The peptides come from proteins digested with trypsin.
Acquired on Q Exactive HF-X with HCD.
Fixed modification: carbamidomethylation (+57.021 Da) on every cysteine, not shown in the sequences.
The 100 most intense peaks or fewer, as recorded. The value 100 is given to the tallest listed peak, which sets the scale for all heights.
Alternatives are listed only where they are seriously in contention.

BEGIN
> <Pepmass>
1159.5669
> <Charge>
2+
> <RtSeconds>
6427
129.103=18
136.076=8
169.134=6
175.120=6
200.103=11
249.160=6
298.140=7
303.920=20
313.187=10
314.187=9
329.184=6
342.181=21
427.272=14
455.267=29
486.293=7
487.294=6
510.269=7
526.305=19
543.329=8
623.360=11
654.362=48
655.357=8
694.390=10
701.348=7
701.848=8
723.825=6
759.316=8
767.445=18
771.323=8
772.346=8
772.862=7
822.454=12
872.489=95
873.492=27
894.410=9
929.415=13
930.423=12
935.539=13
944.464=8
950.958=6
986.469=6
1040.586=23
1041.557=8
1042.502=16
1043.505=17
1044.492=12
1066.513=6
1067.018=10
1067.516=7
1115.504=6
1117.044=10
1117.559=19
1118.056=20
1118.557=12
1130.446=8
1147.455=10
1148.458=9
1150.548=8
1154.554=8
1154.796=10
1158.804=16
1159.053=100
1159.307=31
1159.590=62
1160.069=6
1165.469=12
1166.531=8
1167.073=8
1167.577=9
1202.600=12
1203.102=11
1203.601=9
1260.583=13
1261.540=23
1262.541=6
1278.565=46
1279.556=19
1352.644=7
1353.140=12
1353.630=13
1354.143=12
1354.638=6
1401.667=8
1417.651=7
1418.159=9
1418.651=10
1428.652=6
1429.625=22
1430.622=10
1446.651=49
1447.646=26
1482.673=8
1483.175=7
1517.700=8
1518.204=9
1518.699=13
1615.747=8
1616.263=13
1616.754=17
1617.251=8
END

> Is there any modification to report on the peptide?
No.

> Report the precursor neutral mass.
With 1.00728 as the proton mass, (m/z − 1.00728) × 2 = 2317.119 Da.

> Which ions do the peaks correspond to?
- 872.49: y8
- 1040.59: y10
- 759.32: b6
- 1165.47: b10
- 1278.57: b11
- 1446.65: b13
- 723.83: b13++
- 772.35: b14++
- 894.41: b16++
- 950.96: b17++
- 986.47: b18++
- 329.18: y3-H2O
- 1147.46: b10-H2O
- 1261.54: b11-NH3
- 1428.65: b13-H2O
- 1429.63: b13-NH3
- 1418.65: a13
- 313.19: int. IAQ
- 342.18: int. PPF
- 455.27: int. PPFI
- 510.27: int. PAPPF
- 526.31: int. PPFIA
- 623.36: int. PAPPFI
- 654.36: int. PPFIAQ
- 136.08: imm Y
- 873.49: y8 isotope
- 1148.46: b10-H2O isotope
- 1262.54: b11-NH3 isotope
- 1430.62: b13-NH3 isotope
- 1447.65: b13 isotope

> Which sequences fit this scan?
QCAVYHTSSMLPAPPFIAQIS
Match probability: 99%

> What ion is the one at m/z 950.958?
It is b17++ at m/z 950.958: the first 17 residues (QCAVYHTSSMLPAPPFI), charge 2+.

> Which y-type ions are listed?
y8 and y10.

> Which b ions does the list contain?
b6, b10, b11, b13, b14, b16, b17 and b18.

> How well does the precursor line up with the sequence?
-1.8 ppm, based on a calculated m/z of 1159.5690.